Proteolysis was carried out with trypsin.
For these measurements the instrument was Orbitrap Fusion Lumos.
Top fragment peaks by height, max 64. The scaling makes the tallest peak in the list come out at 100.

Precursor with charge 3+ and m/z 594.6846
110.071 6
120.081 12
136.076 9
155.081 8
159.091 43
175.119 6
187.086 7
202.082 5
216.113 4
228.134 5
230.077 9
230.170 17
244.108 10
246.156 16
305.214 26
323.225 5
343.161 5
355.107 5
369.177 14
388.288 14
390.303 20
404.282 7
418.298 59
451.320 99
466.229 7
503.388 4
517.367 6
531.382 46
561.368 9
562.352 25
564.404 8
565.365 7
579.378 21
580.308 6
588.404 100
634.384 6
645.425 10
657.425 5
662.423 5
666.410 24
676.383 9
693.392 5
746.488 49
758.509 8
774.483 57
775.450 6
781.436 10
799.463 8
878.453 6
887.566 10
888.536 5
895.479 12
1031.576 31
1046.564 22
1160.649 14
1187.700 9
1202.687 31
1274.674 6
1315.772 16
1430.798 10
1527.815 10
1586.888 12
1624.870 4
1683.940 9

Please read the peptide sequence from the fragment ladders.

The uncharged mass of the precursor at m/z 594.6846 (3+) is 1781.032 Da.

The y ions, taken from the C-terminus, build up from water plus a proton (19.018):
y1 451.320: +432.302 = K(+304.21)
y2 579.378: +128.058 = Q
y3 666.410: +87.032 = S
y4 781.436: +115.026 = D
y5 895.479: +114.043 = N
The gap from the last y ion to the whole peptide (MH+) is 886.56, which corresponds to an open gap

The b-ion series, read from the N-terminus, with a start of 1.007 (one proton):
b1 418.298: +417.291 = L/I with the terminal +304.21
b2 531.382: +113.084 = L/I
b3 588.404: +57.022 = G
b4 774.483: +186.079 = W
b5 887.566: +113.083 = L/I

Assigned peptide [+304.2071]-LIGWLNDSQK[+304.2071], theoretical mass 1781.033 Da. The masses do not tell L from I, so that choice is not read from the ladders.

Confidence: almost certain
Peak assignments: 159.091 (imm(W)) | 202.082 (int ND-CO) | 216.113 (int GW-CO) | 228.134 (int LN) | 230.077 (int ND) | 244.108 (int GW) | 305.214 (whole tag) | 343.161 (int LND) | 390.303 (a1) | 418.298 (b1) | 451.320 (y1) | 503.388 (a2) | 531.382 (b2) | 561.368 (y2-H2O) | 562.352 (y2-NH3) | 579.378 (y2) | 588.404 (b3) | 666.410 (y3) | 746.488 (a4) | 774.483 (b4) | 781.436 (y4) | 878.453 (y5-NH3) | 887.566 (b5) | 895.479 (y5)